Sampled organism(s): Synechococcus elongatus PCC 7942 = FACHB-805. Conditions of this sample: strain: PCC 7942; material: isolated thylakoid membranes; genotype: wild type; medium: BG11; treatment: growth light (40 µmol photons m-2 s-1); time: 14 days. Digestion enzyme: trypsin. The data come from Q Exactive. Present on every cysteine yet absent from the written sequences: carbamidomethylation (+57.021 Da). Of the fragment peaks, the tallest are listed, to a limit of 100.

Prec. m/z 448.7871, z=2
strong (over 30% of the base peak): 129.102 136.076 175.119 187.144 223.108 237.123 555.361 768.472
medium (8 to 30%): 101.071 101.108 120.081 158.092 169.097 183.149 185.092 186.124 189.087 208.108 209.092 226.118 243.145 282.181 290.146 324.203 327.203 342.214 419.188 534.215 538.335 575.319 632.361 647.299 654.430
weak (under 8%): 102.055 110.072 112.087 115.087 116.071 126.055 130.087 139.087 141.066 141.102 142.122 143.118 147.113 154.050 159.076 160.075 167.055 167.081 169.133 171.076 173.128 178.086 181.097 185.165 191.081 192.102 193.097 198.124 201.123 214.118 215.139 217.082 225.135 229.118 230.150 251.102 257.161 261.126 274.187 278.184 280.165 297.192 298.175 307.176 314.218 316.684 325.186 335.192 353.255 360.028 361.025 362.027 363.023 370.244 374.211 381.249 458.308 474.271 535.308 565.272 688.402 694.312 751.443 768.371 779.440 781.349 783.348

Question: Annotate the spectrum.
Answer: {"175.12": "y1", "274.19": "y2", "458.31": "y4", "555.36": "y5", "278.18": "y5++", "654.43": "y6", "768.47": "y7", "243.15": "b2", "342.21": "b3", "158.09": "y1-NH3", "257.16": "y2-NH3", "370.24": "y3-NH3", "538.34": "y5-NH3", "751.44": "y7-NH3", "225.14": "b2-H2O", "226.12": "b2-NH3", "324.20": "b3-H2O", "325.19": "b3-NH3", "101.11": "a1", "314.22": "a3", "282.18": "int(PAL)", "381.25": "int(VPAL)", "112.09": "imm R-NH3"}

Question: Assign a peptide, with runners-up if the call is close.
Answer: KNVPALVR
Chance of being right: 99%
Alternatives: none

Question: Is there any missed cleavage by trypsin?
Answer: After K1; 1 in total.

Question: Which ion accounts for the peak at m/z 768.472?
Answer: m/z 768.472 is identified as y7, representing the last 7 residues (NVPALVR), charge 1+.

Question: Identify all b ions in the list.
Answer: b2 and b3.